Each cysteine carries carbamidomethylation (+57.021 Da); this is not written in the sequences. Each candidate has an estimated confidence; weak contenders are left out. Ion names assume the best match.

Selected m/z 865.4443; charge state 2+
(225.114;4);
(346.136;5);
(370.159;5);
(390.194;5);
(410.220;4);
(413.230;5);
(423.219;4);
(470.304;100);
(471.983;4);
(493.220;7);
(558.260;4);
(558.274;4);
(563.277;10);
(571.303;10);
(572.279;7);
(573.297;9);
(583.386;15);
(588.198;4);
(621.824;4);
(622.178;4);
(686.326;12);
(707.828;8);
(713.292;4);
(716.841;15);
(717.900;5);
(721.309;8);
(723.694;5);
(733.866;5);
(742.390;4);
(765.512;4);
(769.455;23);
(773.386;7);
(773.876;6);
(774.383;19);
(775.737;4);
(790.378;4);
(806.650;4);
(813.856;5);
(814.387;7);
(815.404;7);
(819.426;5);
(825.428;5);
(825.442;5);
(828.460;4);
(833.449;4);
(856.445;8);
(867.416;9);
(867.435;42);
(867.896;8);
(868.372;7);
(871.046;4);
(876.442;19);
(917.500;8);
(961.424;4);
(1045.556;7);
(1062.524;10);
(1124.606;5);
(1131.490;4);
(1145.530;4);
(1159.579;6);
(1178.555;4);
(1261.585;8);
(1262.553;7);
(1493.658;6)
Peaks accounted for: y4 = 470.304, y5 = 583.386, y9 = 1159.579, y12++ = 716.841, y13++ = 773.386, b6 = 571.303, b7 = 686.326, b8 = 814.387, b9 = 961.424
Top candidate: AILDGTDQM[Oxidation]WLPVVR
ID confidence: 0.99
Calculated mass: 1728.8869 Da | Precursor error: -7.4 ppm | Explained intensity: 31% | Bond coverage: 8 of 14 | Specificity: one end was not made by the enzyme

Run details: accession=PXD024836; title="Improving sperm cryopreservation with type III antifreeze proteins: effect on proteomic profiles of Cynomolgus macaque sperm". Recorded for this sample: organism: Macaca fascicularis; material: sperm. Proteins were subjected to digestion with trypsin. The instrument used was timsTOF Pro.